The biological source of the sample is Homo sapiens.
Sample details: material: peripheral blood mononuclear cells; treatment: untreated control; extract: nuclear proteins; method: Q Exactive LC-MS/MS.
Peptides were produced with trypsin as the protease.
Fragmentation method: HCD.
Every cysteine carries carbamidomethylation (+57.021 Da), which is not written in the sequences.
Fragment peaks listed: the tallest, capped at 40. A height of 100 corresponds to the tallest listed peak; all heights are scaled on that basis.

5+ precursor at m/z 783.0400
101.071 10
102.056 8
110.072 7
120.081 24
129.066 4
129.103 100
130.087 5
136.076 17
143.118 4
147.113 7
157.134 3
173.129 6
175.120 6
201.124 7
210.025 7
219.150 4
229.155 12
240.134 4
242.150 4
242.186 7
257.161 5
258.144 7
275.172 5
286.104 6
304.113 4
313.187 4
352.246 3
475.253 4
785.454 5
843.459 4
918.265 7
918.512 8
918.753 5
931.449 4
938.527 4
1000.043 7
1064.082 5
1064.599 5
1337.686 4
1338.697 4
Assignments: 147.11 = y1, 275.17 = y2, 475.25 = y4, 785.45 = y14++, 1000.04 = y18++, 1064.08 = y19++, 242.19 = b2, 129.10 = y1-H2O, 130.09 = y1-NH3, 257.16 = y2-H2O, 258.14 = y2-NH3, 101.07 = Q immonium, 102.06 = E immonium
Putative peptide: LKSSELQ(+0.98)AIKTELTQIKSNIDALLSRLEQIAAEQK (prob. 25%); LKSSELQAIKTELTQ(+0.98)IKSNIDALLSRLEQIAAEQK (prob. 20%); LKSSELQAIKTELTQIKSNIDALLSRLEQIAAEQK at M+1 (prob. 5%)
Precursor neutral mass: 3910.164 Da